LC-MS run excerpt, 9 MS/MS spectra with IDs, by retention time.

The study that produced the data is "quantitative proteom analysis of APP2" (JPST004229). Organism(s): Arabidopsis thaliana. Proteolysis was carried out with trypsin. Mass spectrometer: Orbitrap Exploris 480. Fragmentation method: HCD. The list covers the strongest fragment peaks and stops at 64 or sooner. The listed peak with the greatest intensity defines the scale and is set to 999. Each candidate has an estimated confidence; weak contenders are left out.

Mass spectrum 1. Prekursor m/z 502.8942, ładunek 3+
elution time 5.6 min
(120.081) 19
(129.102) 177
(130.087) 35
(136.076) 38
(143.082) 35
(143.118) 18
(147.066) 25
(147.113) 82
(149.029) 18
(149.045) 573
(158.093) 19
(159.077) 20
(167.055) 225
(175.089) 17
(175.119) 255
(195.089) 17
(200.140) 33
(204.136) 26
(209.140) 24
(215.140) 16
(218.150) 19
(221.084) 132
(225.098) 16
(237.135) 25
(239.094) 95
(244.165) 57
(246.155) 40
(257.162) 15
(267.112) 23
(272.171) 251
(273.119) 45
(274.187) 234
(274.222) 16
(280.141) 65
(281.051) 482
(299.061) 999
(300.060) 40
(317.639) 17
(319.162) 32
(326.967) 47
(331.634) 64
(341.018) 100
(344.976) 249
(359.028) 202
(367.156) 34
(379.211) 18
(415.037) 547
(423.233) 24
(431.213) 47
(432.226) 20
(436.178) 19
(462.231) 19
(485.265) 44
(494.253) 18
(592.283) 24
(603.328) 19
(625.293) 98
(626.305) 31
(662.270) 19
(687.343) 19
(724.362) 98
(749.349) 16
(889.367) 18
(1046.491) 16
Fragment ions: 175.119 y1, 272.171 y2, 687.343 y6, 267.112 b2, 662.270 b6, 331.634 b6^2+, 367.156 b7^2+, 158.093 y1-17, 889.367 b9-18
Matches:
1) [+42.0106]-SHSHGNASSVNDPR | 0.90
Cleavages seen: 6 of 13
Source protein: Protein Asterix (At5g07960, Q9SD88)
Residues: 2-15
Neutral mass: 1505.661 Da
Order taken from the database: S1-H2, S3-N6, S9-D12

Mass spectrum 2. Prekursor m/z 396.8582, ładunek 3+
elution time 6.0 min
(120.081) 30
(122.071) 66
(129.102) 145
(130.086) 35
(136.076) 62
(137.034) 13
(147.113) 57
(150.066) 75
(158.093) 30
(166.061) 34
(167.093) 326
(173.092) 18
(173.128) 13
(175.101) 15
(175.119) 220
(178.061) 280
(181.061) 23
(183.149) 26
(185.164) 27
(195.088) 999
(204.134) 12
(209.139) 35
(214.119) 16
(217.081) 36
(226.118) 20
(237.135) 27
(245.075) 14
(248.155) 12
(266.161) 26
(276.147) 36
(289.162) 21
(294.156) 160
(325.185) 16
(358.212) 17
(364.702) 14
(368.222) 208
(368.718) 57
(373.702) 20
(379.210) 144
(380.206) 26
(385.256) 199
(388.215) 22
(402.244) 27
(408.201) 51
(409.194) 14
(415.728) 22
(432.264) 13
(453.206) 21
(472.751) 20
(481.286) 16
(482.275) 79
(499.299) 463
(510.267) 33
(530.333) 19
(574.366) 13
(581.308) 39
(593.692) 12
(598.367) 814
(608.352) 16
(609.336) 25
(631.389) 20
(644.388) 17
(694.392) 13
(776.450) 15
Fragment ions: 175.119 y1, 289.162 y2, 402.244 y3, 530.333 y4, 644.388 y5, 358.212 y6^2+, 415.728 y7^2+, 472.751 y8^2+, 245.075 b2, 158.093 y1-17, 217.081 a2
Matches:
1) DENDANKLNR | 0.90
Cleavages seen: 8 of 9
Neutral mass: 1187.553 Da
Order taken from the database: D1-E2
Likely also present: GHVNPIR/2 at m/z 396.73, with 195.088 b2, 294.156 b3, 385.256 y3, 408.201 b4, 499.299 y4, 598.367 y5

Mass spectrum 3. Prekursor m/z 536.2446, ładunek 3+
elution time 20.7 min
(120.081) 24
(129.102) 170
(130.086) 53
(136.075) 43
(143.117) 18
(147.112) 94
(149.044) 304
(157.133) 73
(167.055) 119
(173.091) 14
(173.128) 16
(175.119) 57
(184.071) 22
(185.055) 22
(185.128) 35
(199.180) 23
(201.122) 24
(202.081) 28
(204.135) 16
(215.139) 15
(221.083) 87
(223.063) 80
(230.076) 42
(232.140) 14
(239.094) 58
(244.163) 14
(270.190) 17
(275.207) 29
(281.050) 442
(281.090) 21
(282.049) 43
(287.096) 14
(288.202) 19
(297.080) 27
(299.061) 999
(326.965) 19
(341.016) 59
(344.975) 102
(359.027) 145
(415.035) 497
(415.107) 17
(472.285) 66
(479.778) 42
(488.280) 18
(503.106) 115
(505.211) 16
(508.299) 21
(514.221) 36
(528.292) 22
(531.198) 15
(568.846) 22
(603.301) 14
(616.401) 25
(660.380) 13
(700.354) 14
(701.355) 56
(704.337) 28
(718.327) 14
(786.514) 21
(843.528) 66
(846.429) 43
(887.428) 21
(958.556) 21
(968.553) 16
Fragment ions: 175.119 y1, 288.202 y2, 488.280 y4, 603.301 y5, 718.327 y6, 531.198 b4, 270.190 y2-18
Matches:
1) VM[+15.9949]M[+15.9949]HLASSDDAEIR | 0.90
Cleavages seen: 6 of 13
Neutral mass: 1605.712 Da
Order taken from the database: V1-H4, L5-S8, A11-E12

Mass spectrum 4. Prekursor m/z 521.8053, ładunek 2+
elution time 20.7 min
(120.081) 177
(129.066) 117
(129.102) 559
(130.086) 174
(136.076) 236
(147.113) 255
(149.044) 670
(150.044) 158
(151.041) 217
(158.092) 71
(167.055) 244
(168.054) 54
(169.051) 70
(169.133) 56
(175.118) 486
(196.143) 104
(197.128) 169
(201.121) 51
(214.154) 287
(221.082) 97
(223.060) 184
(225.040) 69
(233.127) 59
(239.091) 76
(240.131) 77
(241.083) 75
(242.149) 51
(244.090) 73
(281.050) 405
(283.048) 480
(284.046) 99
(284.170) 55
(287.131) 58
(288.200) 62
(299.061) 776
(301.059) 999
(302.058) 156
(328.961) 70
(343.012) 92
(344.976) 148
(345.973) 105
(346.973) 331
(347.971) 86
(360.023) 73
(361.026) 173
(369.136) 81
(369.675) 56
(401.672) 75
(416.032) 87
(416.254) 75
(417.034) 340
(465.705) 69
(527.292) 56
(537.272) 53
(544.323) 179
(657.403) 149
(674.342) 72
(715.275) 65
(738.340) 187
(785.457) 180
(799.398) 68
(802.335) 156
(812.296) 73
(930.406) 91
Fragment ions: 147.113 y1, 284.170 y2, 785.457 y7, 129.102 y1-18, 130.086 y1-17, 240.131 b2-18, 120.081 Imm-F
Matches:
1) KEFIAGLHK | 0.90
Cleavages seen: 3 of 8
Neutral mass: 1041.596 Da
Order taken from the database: K1-E2, F3-L7

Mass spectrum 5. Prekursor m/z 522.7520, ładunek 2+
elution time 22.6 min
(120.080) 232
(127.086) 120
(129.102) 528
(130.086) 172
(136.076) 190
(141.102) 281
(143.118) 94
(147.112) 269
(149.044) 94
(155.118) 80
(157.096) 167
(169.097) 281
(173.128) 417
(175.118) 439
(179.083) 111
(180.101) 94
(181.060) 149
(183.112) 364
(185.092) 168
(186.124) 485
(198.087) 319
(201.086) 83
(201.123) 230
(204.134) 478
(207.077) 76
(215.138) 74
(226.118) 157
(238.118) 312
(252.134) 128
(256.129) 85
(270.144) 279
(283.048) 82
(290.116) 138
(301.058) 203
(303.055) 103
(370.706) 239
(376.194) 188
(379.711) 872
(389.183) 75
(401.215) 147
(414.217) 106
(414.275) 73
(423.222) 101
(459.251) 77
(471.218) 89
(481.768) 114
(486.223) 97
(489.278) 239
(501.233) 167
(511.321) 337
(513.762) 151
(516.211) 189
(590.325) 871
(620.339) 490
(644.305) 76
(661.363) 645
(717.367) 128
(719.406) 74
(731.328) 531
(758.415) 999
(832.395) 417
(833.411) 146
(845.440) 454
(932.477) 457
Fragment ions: 175.118 y1, 401.215 y3, 644.305 y5, 731.328 y6, 201.086 b2
Matches:
1) [+42.0106]-ASISNEPER | 0.90
Cleavages seen: 5 of 8
Neutral mass: 1043.489 Da
Order taken from the database: A1-S2, N5-E6, P7-E8
Likely also present: LSSPATLNSR/2 at m/z 523.29, with 201.123 b2, 376.194 y3, 489.278 y4, 590.325 y5, 661.363 y6, 758.415 y7, 845.440 y8, 932.477 y9

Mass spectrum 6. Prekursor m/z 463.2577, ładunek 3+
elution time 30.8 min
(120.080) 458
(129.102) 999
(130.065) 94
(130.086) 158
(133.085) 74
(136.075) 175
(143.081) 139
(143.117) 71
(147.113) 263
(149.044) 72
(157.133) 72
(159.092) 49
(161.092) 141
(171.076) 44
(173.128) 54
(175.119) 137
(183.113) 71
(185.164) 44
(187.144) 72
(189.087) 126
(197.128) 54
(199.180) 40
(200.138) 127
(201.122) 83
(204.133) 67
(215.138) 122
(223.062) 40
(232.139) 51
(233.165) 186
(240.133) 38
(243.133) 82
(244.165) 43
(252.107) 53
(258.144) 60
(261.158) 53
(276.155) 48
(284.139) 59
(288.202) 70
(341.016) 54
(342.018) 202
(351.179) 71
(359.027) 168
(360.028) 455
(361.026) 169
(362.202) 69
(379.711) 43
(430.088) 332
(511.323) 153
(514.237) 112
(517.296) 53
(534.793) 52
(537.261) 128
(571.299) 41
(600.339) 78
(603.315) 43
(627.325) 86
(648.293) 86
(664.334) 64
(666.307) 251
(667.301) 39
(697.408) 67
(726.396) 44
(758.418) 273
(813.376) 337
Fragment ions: 147.113 y1, 362.202 y3, 758.418 y6, 379.711 y6^2+, 600.339 y10^2+, 189.087 b2, 129.102 y1-18, 130.086 y1-17, 258.144 y2-17, 534.793 y9-18^2+, 171.076 b2-18, 161.092 a2, 159.092 Imm-W
Matches:
1) STLEAKPWISQK | 0.90
Cleavages seen: 4 of 11
Neutral mass: 1386.751 Da
Order taken from the database: S1-T2, L3-K6, P7-I9, S10-Q11

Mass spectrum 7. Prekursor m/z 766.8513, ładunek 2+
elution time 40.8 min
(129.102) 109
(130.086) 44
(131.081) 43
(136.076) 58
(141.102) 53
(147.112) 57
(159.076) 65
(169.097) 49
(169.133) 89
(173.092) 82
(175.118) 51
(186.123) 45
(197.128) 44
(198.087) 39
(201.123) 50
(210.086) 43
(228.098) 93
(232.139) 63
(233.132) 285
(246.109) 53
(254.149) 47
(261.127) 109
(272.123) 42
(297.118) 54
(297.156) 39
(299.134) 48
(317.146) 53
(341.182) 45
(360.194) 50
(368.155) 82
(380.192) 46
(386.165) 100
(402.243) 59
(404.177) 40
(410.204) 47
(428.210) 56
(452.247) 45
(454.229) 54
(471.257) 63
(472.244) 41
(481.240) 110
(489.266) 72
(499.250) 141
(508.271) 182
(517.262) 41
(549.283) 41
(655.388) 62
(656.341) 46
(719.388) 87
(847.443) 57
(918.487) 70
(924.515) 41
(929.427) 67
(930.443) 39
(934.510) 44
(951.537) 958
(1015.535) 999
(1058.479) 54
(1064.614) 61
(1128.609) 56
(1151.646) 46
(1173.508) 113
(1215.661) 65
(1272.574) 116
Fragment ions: 147.112 y1, 452.247 y4, 656.341 y6, 929.427 y9, 1058.479 y10, 1173.508 y11, 1272.574 y12, 261.127 b2, 360.194 b3, 129.102 y1-18, 130.086 y1-17, 197.128 b2-64, 233.132 a2
Matches:
1) M[+15.9949]IVDEGSEGFGFTK | 0.99
Cleavages seen: 7 of 13
Neutral mass: 1531.688 Da
Order taken from the database: M1-I2, G6-E8, G9-F10, G11-T13

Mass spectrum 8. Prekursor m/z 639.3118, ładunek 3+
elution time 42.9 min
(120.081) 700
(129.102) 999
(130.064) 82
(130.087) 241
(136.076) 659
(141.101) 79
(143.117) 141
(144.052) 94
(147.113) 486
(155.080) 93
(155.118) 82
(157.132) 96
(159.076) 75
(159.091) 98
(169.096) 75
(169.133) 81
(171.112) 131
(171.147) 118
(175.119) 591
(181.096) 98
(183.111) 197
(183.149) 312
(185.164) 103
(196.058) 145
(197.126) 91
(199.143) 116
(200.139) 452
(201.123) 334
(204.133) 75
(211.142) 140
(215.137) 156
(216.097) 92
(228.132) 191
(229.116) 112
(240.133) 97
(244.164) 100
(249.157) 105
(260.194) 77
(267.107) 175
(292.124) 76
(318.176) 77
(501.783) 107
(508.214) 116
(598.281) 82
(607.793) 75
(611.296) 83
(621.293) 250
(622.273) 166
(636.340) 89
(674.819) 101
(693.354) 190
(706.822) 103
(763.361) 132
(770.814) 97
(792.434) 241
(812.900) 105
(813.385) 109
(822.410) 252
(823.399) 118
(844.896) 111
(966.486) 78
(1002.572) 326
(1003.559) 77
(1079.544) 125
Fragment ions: 175.119 y1, 636.340 y6, 822.410 y8, 1079.544 y10, 706.822 y13^2+, 763.361 y14^2+, 844.896 y15^2+, 228.132 b2, 674.819 y13-64^2+, 812.900 y15-64^2+, 200.139 a2, 120.081 Imm-F, 136.076 Imm-Y
Matches:
1) NLYIM[+15.9949]DAEKGESGGLFR | 0.90
Cleavages seen: 7 of 16
Source protein: (thale cress) hypothetical protein (At1g21670, A0A178WNC1)
Residues: 515-531
Neutral mass: 1914.914 Da
Order taken from the database: N1-L2, M5-A7, E8-K9, G10-E11, S12-F16

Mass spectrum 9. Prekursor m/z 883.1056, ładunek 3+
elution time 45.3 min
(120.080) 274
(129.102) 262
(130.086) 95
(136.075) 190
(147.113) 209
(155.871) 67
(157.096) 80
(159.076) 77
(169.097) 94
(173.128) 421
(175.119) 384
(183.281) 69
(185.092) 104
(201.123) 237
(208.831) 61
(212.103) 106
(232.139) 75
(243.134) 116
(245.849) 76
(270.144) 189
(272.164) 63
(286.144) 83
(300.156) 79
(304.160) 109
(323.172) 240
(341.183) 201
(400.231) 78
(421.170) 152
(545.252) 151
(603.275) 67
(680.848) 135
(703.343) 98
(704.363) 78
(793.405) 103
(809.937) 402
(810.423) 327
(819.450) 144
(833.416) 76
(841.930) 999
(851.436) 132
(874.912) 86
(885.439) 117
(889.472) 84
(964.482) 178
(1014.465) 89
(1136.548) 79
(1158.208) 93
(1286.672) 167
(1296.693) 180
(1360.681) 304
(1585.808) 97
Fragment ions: 175.119 y1, 889.472 y7, 1360.681 y11, 680.848 y11^2+, 1585.808 y13, 793.405 y13^2+, 841.930 y14^2+, 885.439 y15^2+, 964.482 y17^2+, 201.123 b2, 1296.693 y11-64, 833.416 y14-17^2+, 1136.548 y20-17^2+, 270.144 b3-18, 341.183 b4-18, 603.275 b6-18, 173.128 a2, 157.096 int. SP-28, 159.076 int. SA, 185.092 int. SP, 243.134 int. EL, 323.172 int. PPQ, 421.170 int. SAFD, 120.080 Imm-F
Matches:
1) SLSAFDVASSPPQPM[+15.9949]NLTQDELKR | 0.90
Cleavages seen: 8 of 23
Neutral mass: 2646.295 Da
Order taken from the database: S1-L2, S3-V7, A8-S9, P12-Q13, P14-L17, T18-K23